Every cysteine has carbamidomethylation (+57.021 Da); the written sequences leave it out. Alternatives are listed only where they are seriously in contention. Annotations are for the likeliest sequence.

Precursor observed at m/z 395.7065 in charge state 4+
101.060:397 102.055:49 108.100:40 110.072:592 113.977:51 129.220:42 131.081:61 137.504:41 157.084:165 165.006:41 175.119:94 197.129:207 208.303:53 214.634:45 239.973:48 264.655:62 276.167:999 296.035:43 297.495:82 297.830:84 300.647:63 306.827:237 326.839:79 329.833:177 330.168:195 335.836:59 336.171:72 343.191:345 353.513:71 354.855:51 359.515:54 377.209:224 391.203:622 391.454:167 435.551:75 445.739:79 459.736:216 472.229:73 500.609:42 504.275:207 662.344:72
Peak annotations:
  175.119 y1
  276.167 y2
  504.275 y4
  662.344 y6
  391.203 b8 2+
  459.736 b9 2+
  306.827 b9 3+
  335.836 b10 3+
  359.515 b11 3+
  435.551 b13 3+
  391.454 p-NH3 4+
  102.055 imm. E
  110.072 imm. H
  336.171 b10 3+ isotope
Peptide call: GRGREPGAHSALDTR
Estimated probability: 90%
Modifications: none
Elemental formula: C63H106N26O22
Monoisotopic mass: 1578.7975 Da
Precursor error: -0.4 ppm
Intensity explained: 55%
Bond coverage: 6 of 14
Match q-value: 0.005
Protein: Secretogranin-1 (Chgb, P16014)
Residues: 419-433
Taxon: Mus musculus
Order not fixed by the main ion series: G1-A8, L12-D13

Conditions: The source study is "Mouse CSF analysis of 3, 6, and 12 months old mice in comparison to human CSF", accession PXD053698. The study covers Homo sapiens and Mus musculus. The study develops an improved cisterna magna sampling method that yields larger volumes of blood-free cerebrospinal fluid from individual mice. Mouse CSF from wild-type mice at 3, 6 and 12 months, including repeated sampling of the same mice, was profiled by label-free proteomics and compared with human CSF from subjects without neurological disease. Experimental condition: material: cerebrospinal fluid. Cleaved with trypsin. Spectra were recorded on Q Exactive using HCD fragmentation.